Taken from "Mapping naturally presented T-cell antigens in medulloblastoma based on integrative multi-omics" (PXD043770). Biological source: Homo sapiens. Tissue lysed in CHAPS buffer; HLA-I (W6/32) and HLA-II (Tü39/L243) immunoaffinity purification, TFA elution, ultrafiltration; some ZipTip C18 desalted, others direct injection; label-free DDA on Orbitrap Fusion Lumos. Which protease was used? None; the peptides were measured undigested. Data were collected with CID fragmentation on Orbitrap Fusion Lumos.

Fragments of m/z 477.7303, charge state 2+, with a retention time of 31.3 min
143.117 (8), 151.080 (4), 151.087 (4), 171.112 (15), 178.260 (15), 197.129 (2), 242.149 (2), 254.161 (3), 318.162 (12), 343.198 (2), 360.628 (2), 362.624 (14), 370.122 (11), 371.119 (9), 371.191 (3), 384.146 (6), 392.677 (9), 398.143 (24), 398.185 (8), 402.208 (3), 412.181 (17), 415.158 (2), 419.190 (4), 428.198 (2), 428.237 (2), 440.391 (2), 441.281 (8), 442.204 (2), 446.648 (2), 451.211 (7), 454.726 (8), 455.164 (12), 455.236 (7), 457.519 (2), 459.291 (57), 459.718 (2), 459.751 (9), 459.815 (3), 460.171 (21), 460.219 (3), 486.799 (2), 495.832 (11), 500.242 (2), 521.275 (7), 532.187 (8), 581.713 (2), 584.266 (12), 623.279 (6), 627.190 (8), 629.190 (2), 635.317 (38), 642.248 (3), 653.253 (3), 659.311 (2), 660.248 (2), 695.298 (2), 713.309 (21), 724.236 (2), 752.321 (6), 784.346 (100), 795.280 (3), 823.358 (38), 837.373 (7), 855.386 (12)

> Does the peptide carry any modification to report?
No, none.

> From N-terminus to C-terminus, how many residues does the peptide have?
The peptide is 9 residues long.

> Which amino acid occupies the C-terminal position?
L/I (leucine or isoleucine).

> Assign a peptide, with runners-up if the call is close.
VAAEDHEAL
Match confidence: 0.99
Competing matches: none

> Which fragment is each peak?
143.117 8 a2
151.080 4 unknown
151.087 4 unknown
171.112 15 b2
178.260 15 unknown
197.129 2 unknown
242.149 2 b3
254.161 3 unknown
318.162 12 unknown
343.198 2 a4
360.628 2 unknown
362.624 14 unknown
370.122 11 unknown
371.119 9 unknown
371.191 3 b4
384.146 6 unknown
392.677 9 y7^2
398.143 24 unknown
398.185 8 unknown
402.208 3 unknown
412.181 17 b8^2
415.158 2 unknown
419.190 4 y8-18^2
428.198 2 y8^2
428.237 2 unknown
440.391 2 unknown
441.281 8 unknown
442.204 2 unknown
446.648 2 unknown
451.211 7 unknown
454.726 8 unknown
455.164 12 unknown
455.236 7 unknown
457.519 2 unknown
459.291 57 unknown
459.718 2 unknown
459.751 9 unknown
459.815 3 unknown
460.171 21 unknown
460.219 3 unknown
486.799 2 unknown
495.832 11 unknown
500.242 2 unknown
521.275 7 unknown
532.187 8 unknown
581.713 2 unknown
584.266 12 y5
623.279 6 b6
627.190 8 unknown
629.190 2 unknown
635.317 38 unknown
642.248 3 unknown
653.253 3 unknown
659.311 2 unknown
660.248 2 unknown
695.298 2 y6-18
713.309 21 y6
724.236 2 unknown
752.321 6 b7
784.346 100 y7
795.280 3 unknown
823.358 38 b8
837.373 7 y8-18
855.386 12 y8

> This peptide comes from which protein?
N-acetylaspartate synthetase (NAT8L, Q8N9F0), residues 15 to 23.